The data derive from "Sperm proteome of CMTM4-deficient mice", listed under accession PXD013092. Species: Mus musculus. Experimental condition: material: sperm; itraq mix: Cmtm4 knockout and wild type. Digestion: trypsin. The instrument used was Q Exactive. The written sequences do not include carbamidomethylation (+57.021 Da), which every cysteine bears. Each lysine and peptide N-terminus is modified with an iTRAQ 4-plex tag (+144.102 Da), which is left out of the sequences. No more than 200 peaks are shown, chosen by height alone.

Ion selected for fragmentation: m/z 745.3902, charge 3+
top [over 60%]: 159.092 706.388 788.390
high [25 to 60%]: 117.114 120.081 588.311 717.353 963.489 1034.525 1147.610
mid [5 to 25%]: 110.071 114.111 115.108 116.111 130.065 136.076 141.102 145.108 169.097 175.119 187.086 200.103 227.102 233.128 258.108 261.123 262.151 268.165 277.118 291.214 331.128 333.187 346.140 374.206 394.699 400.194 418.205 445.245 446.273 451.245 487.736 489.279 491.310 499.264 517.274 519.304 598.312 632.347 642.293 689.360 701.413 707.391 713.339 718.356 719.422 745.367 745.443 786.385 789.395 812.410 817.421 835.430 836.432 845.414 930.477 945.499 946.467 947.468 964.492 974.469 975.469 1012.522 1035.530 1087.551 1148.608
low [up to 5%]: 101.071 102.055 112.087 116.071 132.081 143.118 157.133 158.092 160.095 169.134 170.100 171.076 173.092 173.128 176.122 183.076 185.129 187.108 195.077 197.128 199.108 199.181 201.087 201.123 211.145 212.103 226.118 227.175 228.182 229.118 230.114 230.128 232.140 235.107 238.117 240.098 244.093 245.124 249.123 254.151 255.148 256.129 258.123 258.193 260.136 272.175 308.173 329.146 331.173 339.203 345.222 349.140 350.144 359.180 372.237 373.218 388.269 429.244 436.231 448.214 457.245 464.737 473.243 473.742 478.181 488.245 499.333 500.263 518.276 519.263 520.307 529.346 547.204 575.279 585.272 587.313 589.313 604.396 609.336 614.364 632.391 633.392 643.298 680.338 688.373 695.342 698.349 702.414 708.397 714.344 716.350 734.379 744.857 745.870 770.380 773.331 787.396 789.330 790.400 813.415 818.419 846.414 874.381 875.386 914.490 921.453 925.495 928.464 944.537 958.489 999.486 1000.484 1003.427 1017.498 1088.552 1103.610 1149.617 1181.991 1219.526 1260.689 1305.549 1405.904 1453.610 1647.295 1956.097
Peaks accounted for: 175.119 = y1 +R | 262.151 = y2 +S | 333.187 = y3 +A | 446.273 = y4 +L | 609.336 = y5 +Y | 706.388 = y6 +P | 835.430 = y7 +E | 963.489 = y8 +Q | 1034.525 = y9 +A | 1147.610 = y10 +I | 1260.689 = y11 +L | 260.136 = b1 +D | 331.173 = b2 +A | 418.205 = b3 +S | 517.274 = b4 +V | 588.311 = b5 +A | 717.353 = b6 +E | 788.390 = b7 +A | 974.469 = b8 +W | 1087.551 = b9 +L | 158.092 = y1-NH3 | 245.124 = y2-NH3 | 429.244 = y4-NH3 | 688.373 = y6-H2O | 689.360 = y6-NH3 | 817.421 = y7-H2O | 946.467 = y8-NH3 | 473.243 = y8-H2O^2 | 1017.498 = y9-NH3 | 400.194 = b3-H2O | 499.264 = b4-H2O | 770.380 = b7-H2O | 232.140 = a1 | 489.279 = a4 | 157.133 = internal IA-CO | 169.097 = internal SV-H2O | 173.092 = internal AE-CO | 183.076 = internal AE-H2O | 185.129 = internal IA | 187.108 = internal SV | 199.108 = internal EP-CO | 199.181 = internal LI-CO | 200.103 = internal AQ | 201.087 = internal AE | 227.102 = internal EP | 227.175 = internal LI | 230.114 = internal QE-CO | 230.128 = internal AW-CO | 233.128 = internal PY-CO | 240.098 = internal QE-H2O | 258.108 = internal QE | 258.123 = internal AW | 261.123 = internal PY | 329.146 = internal AQE | 374.206 = internal PYL | 445.245 = internal PYLA | 101.071 = Q immonium | 102.055 = E immonium | 112.087 = R-NH3 immonium | 136.076 = Y immonium | 159.092 = W immonium | 145.108 = tag ion | 114.111 = reporter | 115.108 = reporter | 116.111 = reporter | 117.114 = reporter | 160.095 = W immonium+i | 170.100 = internal SV-H2O+i | 176.122 = y1+i | 473.742 = y8-H2O^2+i | 500.263 = b4-H2O+i | 518.276 = b4+i | 589.313 = b5+i | 707.391 = y6+i | 708.397 = y6+2i | 718.356 = b6+i | 789.395 = b7+i | 790.400 = b7+2i | 818.419 = y7-H2O+i | 836.432 = y7+i | 947.468 = y8-NH3+i | 964.492 = y8+i | 975.469 = b8+i | 1035.530 = y9+i | 1088.552 = b9+i | 1148.608 = y10+i | 1149.617 = y10+2i
First choice: DASVAEAWLIAQEPYLASR
Reliability: high
PTMs: only the fixed ones | Chemical formula: C98[13C]3H156N25[15N]O31 | Calculated monoisotopic mass: 2233.1501 Da | Share of listed intensity explained: 67% | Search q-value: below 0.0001 | Protein: Spectrin beta chain, erythrocytic (Sptb, P15508) | Residues: 2008-2026 | Species: Mus musculus | Measured neutral mass: 2233.149 Da